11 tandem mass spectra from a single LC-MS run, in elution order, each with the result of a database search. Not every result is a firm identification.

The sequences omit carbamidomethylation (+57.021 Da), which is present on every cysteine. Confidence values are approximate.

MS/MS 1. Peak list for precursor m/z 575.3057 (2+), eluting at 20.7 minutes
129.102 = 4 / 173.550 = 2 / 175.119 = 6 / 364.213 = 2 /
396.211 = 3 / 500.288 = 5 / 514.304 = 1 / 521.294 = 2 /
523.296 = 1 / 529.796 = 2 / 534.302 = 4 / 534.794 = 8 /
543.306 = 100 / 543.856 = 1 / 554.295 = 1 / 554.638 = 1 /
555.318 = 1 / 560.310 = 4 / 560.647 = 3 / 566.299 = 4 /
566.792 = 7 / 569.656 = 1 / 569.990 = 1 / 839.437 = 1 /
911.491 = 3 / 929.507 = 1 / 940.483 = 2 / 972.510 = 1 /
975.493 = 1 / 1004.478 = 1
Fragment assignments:
175.119: y1 +R
396.211: y6^2
543.306: b5
975.493: b8 +RM[Oxidation]E
364.213: y6-CH4SO^2
1004.478: y8-NH3
911.491: b8-CH4SO
566.299: precursor-H2O^2
566.792: precursor-NH3^2
Peptide: KTEALRM[Oxidation]ER (confidence 45%); alternatively KTEAIRM[Oxidation]ER (confidence 45%)
Mass alone cannot separate the I and L versions.

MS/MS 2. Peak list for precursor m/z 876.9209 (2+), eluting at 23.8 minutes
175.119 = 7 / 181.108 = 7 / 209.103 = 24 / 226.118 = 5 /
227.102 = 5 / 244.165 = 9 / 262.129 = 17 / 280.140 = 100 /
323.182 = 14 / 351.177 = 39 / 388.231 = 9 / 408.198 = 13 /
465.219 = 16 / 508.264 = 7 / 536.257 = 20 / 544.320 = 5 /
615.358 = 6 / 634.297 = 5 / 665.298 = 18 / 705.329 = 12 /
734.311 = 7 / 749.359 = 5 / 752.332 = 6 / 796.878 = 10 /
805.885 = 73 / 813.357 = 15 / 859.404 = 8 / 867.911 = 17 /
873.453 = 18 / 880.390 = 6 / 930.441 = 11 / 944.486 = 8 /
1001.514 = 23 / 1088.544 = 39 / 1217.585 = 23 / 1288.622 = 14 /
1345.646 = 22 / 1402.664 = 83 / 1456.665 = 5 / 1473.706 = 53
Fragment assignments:
175.119: y1 +R
388.231: y3 +NV
544.320: y5 +GV
615.358: y6 +A
873.453: y9 +GSN
944.486: y10 +A
1001.514: y11 +G
1088.544: y12 +S
1217.585: y13 +E
1288.622: y14 +A
1345.646: y15 +G
1402.664: y16 +G
1473.706: y17 +A
805.885: y18^2 +H
280.140: b3 +AAH
351.177: b4 +A
408.198: b5 +G
465.219: b6 +G
536.257: b7 +A
665.298: b8 +E
752.332: b9 +S
880.390: b11 +GA
1456.665: y17-NH3
796.878: y18-H2O^2
262.129: b3-H2O
323.182: a4
508.264: a7
867.911: precursor-H2O^2
181.108: internal AH-CO
209.103: internal AH
Peptide: AAHAGGAESGAGSNAGVNVR (confidence 99%)
Monoisotopic mass: 1751.8299 Da | Stretches of unproven order: G12-N14, G16-V17, N18-V19

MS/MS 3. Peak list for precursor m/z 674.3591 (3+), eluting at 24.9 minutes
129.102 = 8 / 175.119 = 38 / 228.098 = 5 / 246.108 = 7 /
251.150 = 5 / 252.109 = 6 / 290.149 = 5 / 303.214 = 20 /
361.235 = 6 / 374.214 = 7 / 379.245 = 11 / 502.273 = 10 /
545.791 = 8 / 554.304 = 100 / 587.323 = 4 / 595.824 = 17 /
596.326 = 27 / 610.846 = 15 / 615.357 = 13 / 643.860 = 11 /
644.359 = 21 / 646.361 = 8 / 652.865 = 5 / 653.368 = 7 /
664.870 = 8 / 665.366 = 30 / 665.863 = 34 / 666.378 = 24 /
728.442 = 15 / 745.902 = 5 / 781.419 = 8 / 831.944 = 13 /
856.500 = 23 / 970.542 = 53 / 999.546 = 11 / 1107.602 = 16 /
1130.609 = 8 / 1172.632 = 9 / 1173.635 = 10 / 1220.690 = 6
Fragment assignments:
175.119: y1 +R
303.214: y2 +K
999.546: y8
745.902: y13^2
781.419: y14^2 +A
831.944: y15^2 +T
246.108: b3 +TGS
374.214: y6-H2O^2
228.098: b3-H2O
Peptide: TGSITAGTPVHPHHLPDKR (confidence 90%)
Monoisotopic mass: 2020.0603 Da | Stretches of unproven order: T1-S3, G7-H11, P12-D17
Apparently also in the isolation window: KLHNQLLQAQR/2 at m/z 674.89, with b3 379.245, y4 502.273, y5 615.357, y6 728.442, y7 856.500, y8 970.542, y9 1107.602, y10 1220.690

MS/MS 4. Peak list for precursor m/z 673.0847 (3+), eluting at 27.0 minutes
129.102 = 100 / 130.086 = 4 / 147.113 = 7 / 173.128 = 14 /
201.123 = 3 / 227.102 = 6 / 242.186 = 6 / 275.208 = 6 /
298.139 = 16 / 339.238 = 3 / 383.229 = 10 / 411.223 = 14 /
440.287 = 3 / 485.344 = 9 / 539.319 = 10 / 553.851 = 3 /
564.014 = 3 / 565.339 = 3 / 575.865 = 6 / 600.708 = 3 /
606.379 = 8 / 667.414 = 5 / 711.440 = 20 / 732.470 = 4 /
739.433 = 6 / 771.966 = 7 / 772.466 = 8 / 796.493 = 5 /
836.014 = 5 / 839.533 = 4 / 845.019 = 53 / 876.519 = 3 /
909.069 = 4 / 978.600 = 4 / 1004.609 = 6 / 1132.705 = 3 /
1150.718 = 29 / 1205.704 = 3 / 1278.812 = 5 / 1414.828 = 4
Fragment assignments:
147.113: y1 +K
275.208: y2 +K
485.344: y4 +PI
711.440: y6 +PE
839.533: y7 +K
1150.718: y10 +PTL
575.865: y10^2
1278.812: y11 +K
796.493: y14^2 +EAI
845.019: y15^2 +P
909.069: y16^2 +K
606.379: y16^3
201.123: b2 +SL
739.433: b7
129.102: y1-H2O
130.086: y1-NH3
1132.705: y10-H2O
836.014: y15-H2O^2
173.128: a2
667.414: precursor-NH3^3
227.102: internal PE
242.186: internal LK
298.139: internal PEA
339.238: internal LKP
411.223: internal PEAI
440.287: internal IKPT
539.319: internal PEAIK
Peptide: SLKPEAIKPTLKPEPIKK (confidence 99%)
Monoisotopic mass: 2016.2347 Da | Stretches of unproven order: S1-L2, E5-I7, P9-L11, P13-E14, P15-I16

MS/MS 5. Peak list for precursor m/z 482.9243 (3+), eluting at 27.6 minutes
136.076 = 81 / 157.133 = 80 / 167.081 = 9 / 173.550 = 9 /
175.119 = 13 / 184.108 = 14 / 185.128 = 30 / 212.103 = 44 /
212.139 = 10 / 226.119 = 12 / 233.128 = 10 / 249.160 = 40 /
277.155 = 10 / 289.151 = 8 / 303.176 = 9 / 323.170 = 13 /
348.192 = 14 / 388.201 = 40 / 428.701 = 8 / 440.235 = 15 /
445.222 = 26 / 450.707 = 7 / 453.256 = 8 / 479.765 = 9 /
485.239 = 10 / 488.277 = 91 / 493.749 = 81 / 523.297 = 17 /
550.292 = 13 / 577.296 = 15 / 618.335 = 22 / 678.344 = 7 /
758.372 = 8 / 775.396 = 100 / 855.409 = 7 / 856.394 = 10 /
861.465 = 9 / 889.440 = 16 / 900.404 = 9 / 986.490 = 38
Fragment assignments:
175.119: y1 +R
303.176: y2 +Q
440.235: y3 +H
577.296: y4 +H
289.151: y4^2
678.344: y5 +T
775.396: y6 +P
388.201: y6^2
889.440: y7 +N
445.222: y7^2
986.490: y8 +P
493.749: y8^2
550.292: y9^2 +L
185.128: b2 +AL
348.192: b3 +Y
758.372: y6-NH3
485.239: y8-NH3^2
157.133: a2
184.108: internal PN-CO
212.103: internal PN
249.160: internal LY-CO
277.155: internal LY
136.076: imm(Y)
Peptide: ALYLPNPTHHQR (confidence 99%)
Monoisotopic mass: 1445.7528 Da | Stretches of unproven order: A1-L2

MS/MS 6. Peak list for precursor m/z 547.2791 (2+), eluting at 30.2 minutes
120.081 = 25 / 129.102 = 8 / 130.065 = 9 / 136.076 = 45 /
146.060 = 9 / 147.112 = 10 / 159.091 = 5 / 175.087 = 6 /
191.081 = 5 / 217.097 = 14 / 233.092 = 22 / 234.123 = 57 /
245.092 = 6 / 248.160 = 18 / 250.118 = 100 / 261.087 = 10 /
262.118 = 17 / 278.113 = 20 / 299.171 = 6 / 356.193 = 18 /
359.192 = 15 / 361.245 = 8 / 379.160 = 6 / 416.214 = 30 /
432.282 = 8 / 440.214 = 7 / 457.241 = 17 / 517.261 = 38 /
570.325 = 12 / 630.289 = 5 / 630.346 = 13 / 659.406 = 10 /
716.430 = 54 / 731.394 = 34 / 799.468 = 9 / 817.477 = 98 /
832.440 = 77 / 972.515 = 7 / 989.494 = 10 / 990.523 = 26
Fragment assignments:
147.112: y1 +K
359.192: y3 +PD
416.214: y4 +G
517.261: y5 +T
630.346: y6 +I
731.394: y7 +T
832.440: y8 +T
262.118: b2 +NF
129.102: y1-H2O
245.092: b2-NH3
234.123: a2
120.081: imm(F)
Peptide: NFTTITGPDK (confidence 99%)
Monoisotopic mass: 1092.5451 Da | Stretches of unproven order: N1-F2, P8-D9
Apparently also in the isolation window: NYTGINAITK/2 at m/z 547.80, with y2 248.160, b2 278.113, y3 361.245, b3 379.160, y4 432.282, y6 659.406, y7 716.430, y8 817.477

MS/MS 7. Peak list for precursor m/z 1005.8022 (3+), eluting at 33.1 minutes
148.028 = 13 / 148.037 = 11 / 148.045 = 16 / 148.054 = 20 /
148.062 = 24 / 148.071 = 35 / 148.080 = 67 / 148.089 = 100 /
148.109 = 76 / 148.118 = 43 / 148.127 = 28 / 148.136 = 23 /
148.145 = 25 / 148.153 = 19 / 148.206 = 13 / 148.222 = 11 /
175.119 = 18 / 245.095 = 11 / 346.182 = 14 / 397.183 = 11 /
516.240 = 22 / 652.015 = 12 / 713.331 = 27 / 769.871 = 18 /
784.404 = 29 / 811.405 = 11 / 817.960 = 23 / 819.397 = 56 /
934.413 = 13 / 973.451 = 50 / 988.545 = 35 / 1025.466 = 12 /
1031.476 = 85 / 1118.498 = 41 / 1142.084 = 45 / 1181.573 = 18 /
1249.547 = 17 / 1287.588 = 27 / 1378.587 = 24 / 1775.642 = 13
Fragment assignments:
175.119: y1 +R
346.182: y3 +NG
819.397: y8
934.413: y9 +D
1031.476: y10 +P
516.240: y10^2
1118.498: y11 +S
1249.547: y12 +M
1378.587: y13 +E
784.404: b10
1181.573: b14
713.331: b16^2 +PM[Oxidation]
769.871: b17^2 +L
Peptide: VGGTGAAGGRPGNEPM[Oxidation]LVEMSPDGSSLENGR (confidence 90%)
Monoisotopic mass: 3014.3822 Da | Stretches of unproven order: V1-R10, P11-E14, P15-M16, G24-E28, N29-G30

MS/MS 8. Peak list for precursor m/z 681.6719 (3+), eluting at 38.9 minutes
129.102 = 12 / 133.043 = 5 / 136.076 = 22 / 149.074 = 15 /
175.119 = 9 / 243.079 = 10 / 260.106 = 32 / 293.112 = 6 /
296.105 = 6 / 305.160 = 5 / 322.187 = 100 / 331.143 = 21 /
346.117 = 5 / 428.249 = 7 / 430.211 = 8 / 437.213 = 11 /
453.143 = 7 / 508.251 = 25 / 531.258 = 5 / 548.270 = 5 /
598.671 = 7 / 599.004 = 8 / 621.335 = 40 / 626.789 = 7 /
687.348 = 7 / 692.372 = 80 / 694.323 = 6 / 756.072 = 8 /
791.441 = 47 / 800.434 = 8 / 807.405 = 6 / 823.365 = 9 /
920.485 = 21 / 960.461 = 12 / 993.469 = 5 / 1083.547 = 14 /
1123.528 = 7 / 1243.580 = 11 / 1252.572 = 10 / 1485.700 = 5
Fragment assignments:
175.119: y1 +R
322.187: y2 +F
437.213: y3 +D
508.251: y4 +A
621.335: y5 +L
692.372: y6 +A
791.441: y7 +V
920.485: y8 +E
1083.547: y9 +Y
1243.580: y10 +C
1485.700: y12 +EI
807.405: y13^2 +K
260.106: b2 +MQ
331.143: b3 +A
430.211: b4 +V
687.348: b6 +KE
800.434: b7 +I
960.461: b8 +C
1123.528: b9 +Y
1252.572: b10 +E
626.789: b10^2
305.160: y2-NH3
243.079: b2-NH3
293.112: internal YE
428.249: internal AVKE
453.143: internal CYE
531.258: internal KEIC
133.043: imm(C(cam))
136.076: imm(Y)
Peptide: MQAVKEICYEVALADFR (confidence 99%)
Monoisotopic mass: 2041.9965 Da | Organism: Homo sapiens | Stretches of unproven order: M1-Q2

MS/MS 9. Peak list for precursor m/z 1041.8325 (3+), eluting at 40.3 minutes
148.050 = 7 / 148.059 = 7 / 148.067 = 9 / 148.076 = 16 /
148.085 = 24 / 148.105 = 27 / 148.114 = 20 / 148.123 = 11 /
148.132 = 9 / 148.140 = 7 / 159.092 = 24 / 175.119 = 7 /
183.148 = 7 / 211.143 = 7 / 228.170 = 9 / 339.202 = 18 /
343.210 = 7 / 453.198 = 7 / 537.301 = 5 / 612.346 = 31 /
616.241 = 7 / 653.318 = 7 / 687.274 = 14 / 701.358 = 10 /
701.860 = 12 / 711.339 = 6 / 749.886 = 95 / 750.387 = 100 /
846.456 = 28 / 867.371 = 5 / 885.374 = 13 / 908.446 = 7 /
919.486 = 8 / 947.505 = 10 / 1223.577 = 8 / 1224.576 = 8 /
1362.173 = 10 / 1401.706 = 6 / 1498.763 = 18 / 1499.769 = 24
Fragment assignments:
175.119: y1 +R
343.210: y3 +PA
612.346: y6 +PAT
846.456: y8 +PH
947.505: y9 +T
1401.706: y13
701.358: y13^2
1498.763: y14 +P
749.886: y14^2
339.202: internal PLQ
453.198: internal PPEE
537.301: internal PTPLQ
653.318: internal PPEEVT
159.092: imm(W)
701.860: y13^2 M+1
750.387: y14^2 M+1
1499.769: y14 M+1
Peptide: ESWPGMGSGEAPTPLQPPEEVTPHPATPAR (confidence 60%)

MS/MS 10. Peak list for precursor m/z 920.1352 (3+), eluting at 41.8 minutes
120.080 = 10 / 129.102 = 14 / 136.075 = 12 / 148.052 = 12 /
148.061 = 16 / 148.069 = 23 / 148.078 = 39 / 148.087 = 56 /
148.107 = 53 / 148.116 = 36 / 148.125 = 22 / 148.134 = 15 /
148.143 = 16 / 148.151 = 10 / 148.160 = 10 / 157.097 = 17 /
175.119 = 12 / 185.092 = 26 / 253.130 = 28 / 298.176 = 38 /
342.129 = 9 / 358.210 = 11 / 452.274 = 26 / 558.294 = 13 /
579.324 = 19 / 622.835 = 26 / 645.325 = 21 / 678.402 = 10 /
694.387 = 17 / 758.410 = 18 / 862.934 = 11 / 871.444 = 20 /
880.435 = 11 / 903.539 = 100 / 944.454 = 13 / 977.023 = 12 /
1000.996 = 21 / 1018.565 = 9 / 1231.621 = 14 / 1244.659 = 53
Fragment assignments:
175.119: y1 +R
579.324: y4 +QYL
903.539: y7 +PKV
452.274: y7^2
1018.565: y8 +D
1244.659: y10 +PE
622.835: y10^2
880.435: y14^2
944.454: y15^2 +Q
1000.996: y16^2 +L
185.092: b2 +SP
298.176: b3 +L
645.325: b6 +FAE
758.410: b7 +L
157.097: a2
342.129: internal PED
358.210: internal PLF
558.294: internal PLFAE
120.080: imm(F)
136.075: imm(Y)
Peptide: SPLFAELLQEEEQPEDPKVQYLR (confidence 99%)
Monoisotopic mass: 2757.3861 Da | Stretches of unproven order: S1-P2, F4-E6, E10-Q13, P14-E15, P17-V19, Q20-L22

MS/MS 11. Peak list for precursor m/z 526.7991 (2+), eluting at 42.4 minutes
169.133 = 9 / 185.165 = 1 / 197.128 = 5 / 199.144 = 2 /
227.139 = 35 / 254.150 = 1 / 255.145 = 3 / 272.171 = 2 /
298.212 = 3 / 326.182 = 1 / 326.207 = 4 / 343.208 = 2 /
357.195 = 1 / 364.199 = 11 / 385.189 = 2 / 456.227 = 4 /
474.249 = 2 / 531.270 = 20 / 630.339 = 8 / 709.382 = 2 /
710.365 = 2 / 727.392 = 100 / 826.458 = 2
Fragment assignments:
272.171: y2 +PR
343.208: y3 +A
474.249: y4 +M
531.270: y5 +G
630.339: y6 +V
727.392: y7 +P
364.199: y7^2
826.458: y8 +V
227.139: b2 +[Acetyl]-AL
326.207: b3 +V
255.145: y2-NH3
326.182: y3-NH3
710.365: y7-NH3
199.144: a2
298.212: a3
169.133: internal VP-CO
197.128: internal VP
254.150: internal PVG
385.189: internal PVGM
456.227: internal PVGMA
Peptide: [Acetyl]-ALVPVGMAPR (confidence 99%)
Monoisotopic mass: 1051.5848 Da | Stretches of unproven order: A1-L2, P9-R10

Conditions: Peptides were generated by digestion with trypsin. The data come from Orbitrap Fusion.